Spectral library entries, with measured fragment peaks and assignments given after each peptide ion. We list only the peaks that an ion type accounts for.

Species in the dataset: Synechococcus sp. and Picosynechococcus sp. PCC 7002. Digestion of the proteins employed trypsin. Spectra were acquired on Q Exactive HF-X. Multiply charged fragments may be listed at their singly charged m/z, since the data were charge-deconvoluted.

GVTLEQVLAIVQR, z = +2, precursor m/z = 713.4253
215.138	17	int. TL
240.133	42	b3-H2O
243.134	6	int. LE
258.144	42	b3
286.147	10	y2-NH3
303.178	12	y2
353.217	18	b4-H2O
402.246	41	y3
515.330	24	y4
586.366	65	y5
699.449	100	y6
798.519	62	y7
909.557	12	y8-NH3
926.571	80	y8
1055.614	99	y9
1168.690	30	y10
1269.748	9	y11
Reliability: 99%